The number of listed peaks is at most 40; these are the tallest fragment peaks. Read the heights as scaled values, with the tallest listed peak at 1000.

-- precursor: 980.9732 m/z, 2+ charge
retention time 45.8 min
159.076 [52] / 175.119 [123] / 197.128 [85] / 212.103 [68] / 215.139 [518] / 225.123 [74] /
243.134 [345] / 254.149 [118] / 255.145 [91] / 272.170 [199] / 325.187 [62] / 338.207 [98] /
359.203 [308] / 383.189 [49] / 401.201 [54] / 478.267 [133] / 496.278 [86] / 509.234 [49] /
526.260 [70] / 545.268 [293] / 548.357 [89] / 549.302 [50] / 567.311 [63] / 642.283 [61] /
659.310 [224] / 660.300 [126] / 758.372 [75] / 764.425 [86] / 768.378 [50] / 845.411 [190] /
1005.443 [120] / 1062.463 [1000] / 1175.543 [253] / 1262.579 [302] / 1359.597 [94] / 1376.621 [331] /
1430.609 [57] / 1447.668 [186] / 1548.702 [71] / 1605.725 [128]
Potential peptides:
1. EILGTANSIGC(cam)SVNGESPR (confidence 99%)
Elemental formula: C79H133N25O31S | Calculated monoisotopic mass: 1959.9320 Da | Error: -0.1 ppm | Neutral mass: 1959.932 Da | Residues whose order the peaks leave open: E1-I2, G15-E16
Peak labels: 159.08 [internal GT]; 175.12 [y1]; 215.14 [a2]; 225.12 [b2-H2O]; 243.13 [b2]; 255.15 [y2-NH3]; 272.17 [y2]; 338.21 [b3-H2O]; 359.20 [y3]; 496.28 [b5-H2O]; 545.27 [y5]; 567.31 [b6-H2O]; 642.28 [y6-NH3]; 659.31 [y6]; 758.37 [y7]; 845.41 [y8]; 1005.44 [y9]; 1062.46 [y10]; 1175.54 [y11]; 1262.58 [y12]; 1359.60 [y13-NH3]; 1376.62 [y13]; 1447.67 [y14]; 1548.70 [y15]; 1605.73 [y16]

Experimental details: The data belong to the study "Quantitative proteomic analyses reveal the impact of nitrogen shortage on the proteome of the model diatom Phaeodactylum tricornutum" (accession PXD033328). Organism of origin: Phaeodactylum tricornutum. The proteins had been digested by trypsin. Spectra were acquired by HCD fragmentation; the instrument was Q Exactive HF.